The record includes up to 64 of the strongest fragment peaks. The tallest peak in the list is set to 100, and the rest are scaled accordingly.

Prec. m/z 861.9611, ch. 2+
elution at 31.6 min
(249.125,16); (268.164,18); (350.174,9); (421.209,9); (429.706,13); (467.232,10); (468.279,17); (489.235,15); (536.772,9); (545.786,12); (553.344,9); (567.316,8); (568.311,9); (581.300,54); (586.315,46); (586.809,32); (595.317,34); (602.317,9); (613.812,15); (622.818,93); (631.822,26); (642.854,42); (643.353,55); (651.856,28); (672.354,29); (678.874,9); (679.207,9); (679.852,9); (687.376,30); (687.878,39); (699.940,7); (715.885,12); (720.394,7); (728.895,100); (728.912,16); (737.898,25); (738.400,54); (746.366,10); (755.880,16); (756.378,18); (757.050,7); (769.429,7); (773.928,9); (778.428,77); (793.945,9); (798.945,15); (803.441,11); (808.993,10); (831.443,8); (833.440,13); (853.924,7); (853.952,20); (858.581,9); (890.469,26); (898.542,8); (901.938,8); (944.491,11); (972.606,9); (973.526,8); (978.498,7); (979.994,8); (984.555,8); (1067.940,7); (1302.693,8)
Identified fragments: 249.125 (y2), 350.174 (y3), 421.209 (y4), 833.440 (y8), 755.880 (y14++), 553.344 (b5), 803.441 (b7), 890.469 (b8), 595.317 (b11++), 1302.693 (b12), 651.856 (b12++), 687.376 (b13++), 737.898 (b14++), 586.315 (b11-H2O++), 642.854 (b12-H2O++), 728.895 (b14-H2O++), 778.428 (b15-H2O++), 643.353 (b12-H2O++ isotope), 687.878 (b13++ isotope), 756.378 (y14++ isotope)
Best hit: VIPSRYSSPTTIATVM [0.99]
Elemental formula: C76H127N19O24S
Monoisotopic mass: 1721.9022 Da
Share of listed intensity explained: 47%
Bond coverage: 8 of 15
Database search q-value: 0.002

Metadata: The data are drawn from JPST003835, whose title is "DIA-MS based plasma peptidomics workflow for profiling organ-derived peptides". The sample is from Mus musculus. No protease digestion was performed before the peptides were measured. The experiment used timsTOF HT as its mass spectrometer.